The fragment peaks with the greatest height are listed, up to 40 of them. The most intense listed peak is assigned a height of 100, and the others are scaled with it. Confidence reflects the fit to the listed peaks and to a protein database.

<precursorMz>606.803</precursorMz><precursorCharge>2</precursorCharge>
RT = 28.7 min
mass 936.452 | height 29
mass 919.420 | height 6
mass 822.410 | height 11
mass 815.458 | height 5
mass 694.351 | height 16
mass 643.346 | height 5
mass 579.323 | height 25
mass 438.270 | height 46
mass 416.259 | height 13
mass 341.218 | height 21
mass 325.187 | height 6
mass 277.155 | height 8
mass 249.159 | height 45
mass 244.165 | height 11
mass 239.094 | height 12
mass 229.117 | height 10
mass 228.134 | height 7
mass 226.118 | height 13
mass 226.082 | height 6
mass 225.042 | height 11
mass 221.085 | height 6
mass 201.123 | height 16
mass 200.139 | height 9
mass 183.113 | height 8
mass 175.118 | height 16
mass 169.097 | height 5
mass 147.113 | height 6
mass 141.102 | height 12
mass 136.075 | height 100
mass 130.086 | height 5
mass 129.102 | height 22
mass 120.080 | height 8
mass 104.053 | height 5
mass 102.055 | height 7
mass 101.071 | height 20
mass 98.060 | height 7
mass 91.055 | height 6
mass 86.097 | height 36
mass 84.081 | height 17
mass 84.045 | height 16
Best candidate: YLNQDYGALR
Posterior probability: 0.99
Mods: none; Monoisotopic mass: 1211.5935 Da; Intensity explained: 56%; Bond coverage: 6 of 9; Organism: Canis lupus; Precursor neutral mass: 1211.591 Da; Residues the ladder does not order: Y1-L2, G7-L9
Marked peaks:
175.118,y1
416.259,y4
579.323,y5
694.351,y6
822.410,y7
936.452,y8
277.155,b2
919.420,y8-17
249.159,a2
200.139,int. LN-28
228.134,int. LN
84.045,imm(Q-17)
86.097,imm(L/I)
101.071,imm(Q)
136.075,imm(Y)

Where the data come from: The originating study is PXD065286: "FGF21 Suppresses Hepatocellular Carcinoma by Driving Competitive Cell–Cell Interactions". Biological source: Canis lupus familiaris. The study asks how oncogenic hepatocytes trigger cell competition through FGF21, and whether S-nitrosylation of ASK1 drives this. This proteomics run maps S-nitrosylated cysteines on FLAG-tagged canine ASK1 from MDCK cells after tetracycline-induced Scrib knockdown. Proteins were digested with trypsin. Acquired on Q Exactive.